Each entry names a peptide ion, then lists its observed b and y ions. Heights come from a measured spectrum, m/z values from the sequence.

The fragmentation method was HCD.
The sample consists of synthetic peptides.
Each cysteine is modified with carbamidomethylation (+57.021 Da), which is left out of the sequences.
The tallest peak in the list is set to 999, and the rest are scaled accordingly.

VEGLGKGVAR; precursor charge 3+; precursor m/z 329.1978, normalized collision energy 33
175.119 340 y1
246.156 70 y2
265.674 70 y5²⁺
294.185 130 y6²⁺
345.224 80 y3
350.727 50 y7²⁺
379.238 70 y8²⁺
402.246 999 y4
443.759 20 y9²⁺
530.341 160 y5
587.362 629 y6
700.446 30 y7
757.468 20 y8

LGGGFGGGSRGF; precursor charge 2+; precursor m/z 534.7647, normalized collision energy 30
166.086 40 y1
171.113 160 b2
223.108 10 y2
228.134 80 b3
285.156 100 b4
379.209 10 y3
392.690 100 y8²⁺
421.201 20 y9²⁺
432.224 60 b5
449.712 50 y10²⁺
452.225 20 b11²⁺
466.241 30 y4
478.223 50 y11²⁺
489.246 10 b6
523.262 100 y5
580.284 280 y6
637.305 999 y7
784.374 190 y8
841.395 110 y9
898.417 220 y10
955.438 370 y11

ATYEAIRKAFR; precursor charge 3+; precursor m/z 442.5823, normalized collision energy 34
173.092 220 b2
175.119 310 y1
322.187 30 y2
339.214 30 y5²⁺
393.224 50 y3
395.756 60 y6²⁺
431.275 440 y7²⁺
495.796 599 y8²⁺
521.319 90 y4
577.327 999 y9²⁺
627.851 310 y10²⁺

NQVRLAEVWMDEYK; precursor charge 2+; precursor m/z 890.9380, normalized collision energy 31
147.113 410 y1
243.109 150 b2
310.176 999 y2
439.219 380 y3
455.759 40 b8²⁺
498.278 120 b4
548.799 150 b9²⁺
554.246 220 y4
611.362 40 b5
671.832 120 b11²⁺
682.399 130 b6
685.286 280 y5
736.354 50 b12²⁺
811.442 529 b7
871.365 360 y6
910.510 959 b8
970.434 70 y7
1096.590 539 b9
1170.514 50 y9
1227.630 290 b10
1342.657 609 b11
1471.700 679 b12
1634.763 190 b13

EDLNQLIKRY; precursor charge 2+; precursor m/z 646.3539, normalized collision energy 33
182.081 937 y1
245.077 674 b2
338.182 524 y2
358.161 125 b3
410.756 62 y6²⁺
466.277 662 y3
467.777 375 y7²⁺
472.204 112 b4
524.319 674 y8²⁺
555.817 325 b9²⁺
579.361 837 y4
581.833 262 y9²⁺
600.262 150 b5
692.445 999 y5
713.346 87 b6
820.504 624 y6
934.547 799 y7
1047.631 162 y8
1110.627 50 b9

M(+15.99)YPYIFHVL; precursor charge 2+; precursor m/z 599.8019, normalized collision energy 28
132.102 10 y1
231.170 30 y2
311.106 290 b2
368.229 150 y3
408.159 30 b3
444.753 320 y7²⁺
484.720 50 b7²⁺
515.298 140 y4
628.382 90 y5
684.306 20 b5
791.445 80 y6
831.375 30 b6
888.498 999 y7
968.433 20 b7
1051.561 30 y8

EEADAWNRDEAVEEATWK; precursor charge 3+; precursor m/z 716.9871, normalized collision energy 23
147.113 100 y1
259.092 200 b2
330.130 30 b3
333.192 100 y2
382.185 30 y6²⁺
431.719 190 y7²⁺
434.240 70 y3
445.157 40 b4
467.237 40 y8²⁺
505.277 100 y4
516.194 30 b5
608.747 70 b10²⁺
634.320 260 y5
644.265 120 b11²⁺
667.323 130 y11²⁺
693.800 50 b12²⁺
724.344 759 y12²⁺
763.362 829 y6
817.384 999 y13²⁺
852.902 579 y14²⁺
862.430 460 y7
910.416 420 y15²⁺
933.468 250 y8
945.935 809 y16²⁺
1010.456 60 y17²⁺
1062.510 30 y9
1177.537 50 y10
1287.524 30 b11

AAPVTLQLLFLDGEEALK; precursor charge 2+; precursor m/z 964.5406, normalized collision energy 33
143.081 20 b2
147.113 90 y1
240.134 200 b3
260.197 90 y2
331.234 100 y3
339.203 160 b4
440.250 120 b5
460.277 140 y4
553.334 120 b6
589.319 60 y5
646.341 639 y6
681.393 100 b7
761.368 999 y7
794.477 130 b8
874.452 500 y8
893.503 30 y16²⁺
907.561 60 b9
1021.520 739 y9
1054.630 30 b10
1134.604 569 y10
1247.688 350 y11
1375.747 180 y12
1488.831 110 y13
1589.879 110 y14